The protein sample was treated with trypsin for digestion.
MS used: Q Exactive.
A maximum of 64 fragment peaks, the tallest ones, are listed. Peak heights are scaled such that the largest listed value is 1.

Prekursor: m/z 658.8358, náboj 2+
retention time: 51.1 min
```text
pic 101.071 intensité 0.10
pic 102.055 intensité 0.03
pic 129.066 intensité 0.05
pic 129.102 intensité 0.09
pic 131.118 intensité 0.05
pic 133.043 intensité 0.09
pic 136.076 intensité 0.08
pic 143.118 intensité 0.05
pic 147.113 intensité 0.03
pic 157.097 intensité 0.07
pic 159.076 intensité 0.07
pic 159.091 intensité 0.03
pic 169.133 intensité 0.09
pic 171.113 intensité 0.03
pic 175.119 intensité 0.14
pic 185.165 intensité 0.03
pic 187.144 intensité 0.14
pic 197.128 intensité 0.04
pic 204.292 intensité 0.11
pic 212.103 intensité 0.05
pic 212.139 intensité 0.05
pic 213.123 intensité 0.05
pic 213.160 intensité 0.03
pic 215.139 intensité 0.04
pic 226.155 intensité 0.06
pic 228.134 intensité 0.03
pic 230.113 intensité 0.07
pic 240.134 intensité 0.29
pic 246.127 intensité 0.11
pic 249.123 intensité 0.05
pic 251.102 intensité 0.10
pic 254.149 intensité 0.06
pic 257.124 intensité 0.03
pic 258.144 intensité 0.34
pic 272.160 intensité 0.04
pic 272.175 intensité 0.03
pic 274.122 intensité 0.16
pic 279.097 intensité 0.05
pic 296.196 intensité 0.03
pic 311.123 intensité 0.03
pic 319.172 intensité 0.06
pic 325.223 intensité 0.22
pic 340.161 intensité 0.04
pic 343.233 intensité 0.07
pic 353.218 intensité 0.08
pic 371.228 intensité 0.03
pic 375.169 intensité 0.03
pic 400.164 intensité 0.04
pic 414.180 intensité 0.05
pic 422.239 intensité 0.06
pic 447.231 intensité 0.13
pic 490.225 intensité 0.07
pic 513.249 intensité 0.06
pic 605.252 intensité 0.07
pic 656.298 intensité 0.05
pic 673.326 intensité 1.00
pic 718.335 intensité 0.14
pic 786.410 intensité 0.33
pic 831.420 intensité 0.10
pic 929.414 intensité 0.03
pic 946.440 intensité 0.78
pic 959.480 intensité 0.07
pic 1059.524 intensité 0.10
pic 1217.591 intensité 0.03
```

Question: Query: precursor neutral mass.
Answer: Subtract 1.00728 from the m/z and multiply the result by 2: 1315.657 Da.

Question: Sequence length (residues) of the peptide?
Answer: 12 residues.

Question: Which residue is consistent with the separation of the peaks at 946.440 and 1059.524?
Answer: The spacing of 113.084 matches leucine or isoleucine (L/I), whose residue mass is 113.084.

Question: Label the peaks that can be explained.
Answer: 175.119: y1, 319.172: y3, 447.231: y4, 673.326: y6, 786.410: y7, 946.440: y8, 1059.524: y9, 1217.591: y11, 157.097: b2, 258.144: b3, 371.228: b4, 656.298: y6-NH3, 929.414: y8-NH3, 240.134: b3-H2O, 353.218: b4-H2O, 513.249: b5-H2O, 129.102: a2, 343.233: a4, 159.076: internal-GT, 187.144: internal-TI-CO, 197.128: internal-TI-H2O, 215.139: internal-TI, 246.127: internal-IC[Carbamidomethyl]-CO, 254.149: internal-GTI-H2O, 272.160: internal-GTI, 274.122: internal-IC[Carbamidomethyl], 375.169: internal-TIC[Carbamidomethyl], 101.071: immonium Q, 102.055: immonium E, 133.043: immonium C(cam)

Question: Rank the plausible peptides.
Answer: VGTIC[Carbamidomethyl]LPEQGSR
Est. probability: 99%

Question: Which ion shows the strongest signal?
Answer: That's y6 at m/z 673.326, in other words the last 6 residues (PEQGSR), charge 1+.